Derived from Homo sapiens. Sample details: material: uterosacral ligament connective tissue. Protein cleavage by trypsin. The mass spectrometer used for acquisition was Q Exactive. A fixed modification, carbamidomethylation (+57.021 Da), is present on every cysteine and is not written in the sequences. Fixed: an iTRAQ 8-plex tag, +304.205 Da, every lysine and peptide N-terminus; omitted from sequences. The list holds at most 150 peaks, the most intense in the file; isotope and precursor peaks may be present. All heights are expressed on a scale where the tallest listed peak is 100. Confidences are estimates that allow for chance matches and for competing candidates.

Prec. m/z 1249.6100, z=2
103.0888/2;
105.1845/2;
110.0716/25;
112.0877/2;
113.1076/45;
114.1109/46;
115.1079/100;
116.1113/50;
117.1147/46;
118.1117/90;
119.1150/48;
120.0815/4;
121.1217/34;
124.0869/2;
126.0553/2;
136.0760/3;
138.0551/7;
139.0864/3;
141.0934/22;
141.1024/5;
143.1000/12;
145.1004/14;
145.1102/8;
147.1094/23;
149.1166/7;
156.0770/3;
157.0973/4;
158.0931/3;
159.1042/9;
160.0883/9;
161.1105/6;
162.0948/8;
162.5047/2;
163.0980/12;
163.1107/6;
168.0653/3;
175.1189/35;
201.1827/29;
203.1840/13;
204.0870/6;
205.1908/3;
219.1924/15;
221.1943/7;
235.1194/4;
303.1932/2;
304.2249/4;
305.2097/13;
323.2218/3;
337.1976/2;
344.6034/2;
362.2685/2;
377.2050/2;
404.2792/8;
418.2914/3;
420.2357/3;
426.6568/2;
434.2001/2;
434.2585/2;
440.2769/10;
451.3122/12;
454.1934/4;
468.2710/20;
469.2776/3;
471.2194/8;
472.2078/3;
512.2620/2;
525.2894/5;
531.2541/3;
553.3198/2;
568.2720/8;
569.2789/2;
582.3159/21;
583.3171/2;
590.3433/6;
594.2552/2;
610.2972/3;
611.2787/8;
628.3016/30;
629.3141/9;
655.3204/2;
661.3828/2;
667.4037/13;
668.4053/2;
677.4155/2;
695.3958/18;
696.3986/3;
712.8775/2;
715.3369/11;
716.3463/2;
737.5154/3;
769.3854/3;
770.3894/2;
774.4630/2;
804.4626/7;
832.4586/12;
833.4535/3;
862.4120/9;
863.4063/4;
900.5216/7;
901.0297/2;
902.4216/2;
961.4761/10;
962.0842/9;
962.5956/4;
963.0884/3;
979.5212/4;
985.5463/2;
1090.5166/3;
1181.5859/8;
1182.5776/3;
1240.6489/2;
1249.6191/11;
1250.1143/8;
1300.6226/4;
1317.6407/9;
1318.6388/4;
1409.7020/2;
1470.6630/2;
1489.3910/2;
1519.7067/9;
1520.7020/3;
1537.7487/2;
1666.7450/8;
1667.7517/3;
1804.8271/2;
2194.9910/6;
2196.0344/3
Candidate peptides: {"YGGLHFSDQVEVFSPPGSDR": "secure, 99%"}
Monoisotopic mass: 2497.2181 Da; Error: -5.0 ppm; Protein's organism: Homo sapiens; Residues the ladder does not order: S7-D8, Q9-V10, G17-D19
Annotation:
110.07,imm H
112.09,imm R-NH3
113.11,tag reporter
114.11,tag reporter
115.11,tag reporter
116.11,tag reporter
117.11,tag reporter
118.11,tag reporter
119.12,tag reporter
121.12,tag reporter
136.08,imm Y
158.09,y1-NH3
175.12,y1
305.21,tag ion
434.20,y4
440.28,a1
454.19,internal-PPGSD
468.27,b1
469.28,b1 isotope
525.29,b2
531.25,y5
582.32,b3
583.32,b3 isotope
610.30,y6-H2O
611.28,y6-NH3
628.30,y6
667.40,a4
668.41,a4 isotope
695.40,b4
696.40,b4 isotope
715.34,y7
716.35,y7 isotope
769.39,b11^2+
804.46,a5
832.46,b5
862.41,y8
902.42,y16^2+
961.48,y9
979.52,b6
1090.52,y10
1181.59,b8
1249.62,p^2+
1250.11,p^2+ isotope
1300.62,y12-NH3
1317.64,y12
1318.64,y12 isotope
1519.71,y14
1520.70,y14 isotope
1537.75,b11
1666.75,y15
1667.75,y15 isotope